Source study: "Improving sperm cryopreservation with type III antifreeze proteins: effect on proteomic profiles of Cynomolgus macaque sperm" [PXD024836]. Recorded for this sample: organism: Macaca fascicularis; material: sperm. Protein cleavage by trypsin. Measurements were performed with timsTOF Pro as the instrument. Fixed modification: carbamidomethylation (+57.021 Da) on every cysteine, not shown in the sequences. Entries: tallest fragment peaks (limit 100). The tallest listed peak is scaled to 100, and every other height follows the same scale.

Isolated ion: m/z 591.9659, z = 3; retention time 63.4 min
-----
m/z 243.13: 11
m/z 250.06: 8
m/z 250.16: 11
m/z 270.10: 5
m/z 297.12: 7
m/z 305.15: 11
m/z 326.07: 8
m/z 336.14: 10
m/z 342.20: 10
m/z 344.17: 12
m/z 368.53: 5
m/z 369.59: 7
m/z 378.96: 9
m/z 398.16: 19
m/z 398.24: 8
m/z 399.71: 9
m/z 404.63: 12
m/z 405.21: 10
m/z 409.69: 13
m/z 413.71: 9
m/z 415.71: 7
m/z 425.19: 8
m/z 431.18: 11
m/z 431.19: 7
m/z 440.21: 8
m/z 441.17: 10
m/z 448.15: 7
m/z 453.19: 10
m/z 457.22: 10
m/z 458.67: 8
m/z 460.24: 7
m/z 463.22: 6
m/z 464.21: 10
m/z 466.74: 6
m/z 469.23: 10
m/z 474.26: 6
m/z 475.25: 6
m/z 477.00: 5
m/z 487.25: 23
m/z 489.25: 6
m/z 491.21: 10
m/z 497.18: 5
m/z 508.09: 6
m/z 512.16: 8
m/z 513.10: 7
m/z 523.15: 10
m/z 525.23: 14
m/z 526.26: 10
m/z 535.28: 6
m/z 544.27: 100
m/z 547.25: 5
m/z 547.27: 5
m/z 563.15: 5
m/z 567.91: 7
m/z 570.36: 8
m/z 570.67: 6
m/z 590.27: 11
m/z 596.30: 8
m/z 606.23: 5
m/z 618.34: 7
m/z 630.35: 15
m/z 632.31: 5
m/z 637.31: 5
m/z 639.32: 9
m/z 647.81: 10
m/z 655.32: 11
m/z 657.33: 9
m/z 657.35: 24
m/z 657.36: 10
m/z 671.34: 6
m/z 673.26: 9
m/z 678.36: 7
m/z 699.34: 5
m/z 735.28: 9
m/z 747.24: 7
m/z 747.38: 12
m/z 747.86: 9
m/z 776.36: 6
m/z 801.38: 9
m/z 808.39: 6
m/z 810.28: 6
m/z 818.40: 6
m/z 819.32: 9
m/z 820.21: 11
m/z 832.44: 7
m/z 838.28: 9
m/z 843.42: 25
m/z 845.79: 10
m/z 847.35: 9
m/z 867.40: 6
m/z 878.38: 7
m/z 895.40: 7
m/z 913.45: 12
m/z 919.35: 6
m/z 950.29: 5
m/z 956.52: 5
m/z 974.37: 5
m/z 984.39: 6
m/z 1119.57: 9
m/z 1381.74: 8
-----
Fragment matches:
* 243.13 = b2
* 342.20 = b3
* 398.16 = int(GPNE)
* 413.71 = y7-NH3²⁺
* 457.22 = b4
* 469.23 = y4-H2O
* 487.25 = y4
* 526.26 = y5-H2O
* 544.27 = y5
* 637.31 = b6-H2O
* 655.32 = b6
* 657.36 = y6
* 818.40 = b7
* 843.42 = y7
* 913.45 = b8-H2O
* 956.52 = y8
* 1119.57 = y9
Top hit: EIVDPTYLWIGPNEK
Confidence: 99%
Not ruled out: none in contention
Mods: none
Formula: C83H124N18O25
Error: -12.7 ppm
Share of listed intensity explained: 30%
Backbone bonds with an ion: 9 of 14
Neutral mass: 1772.876 Da
Order taken from the database: E1-I2, P5-T6, P12-K15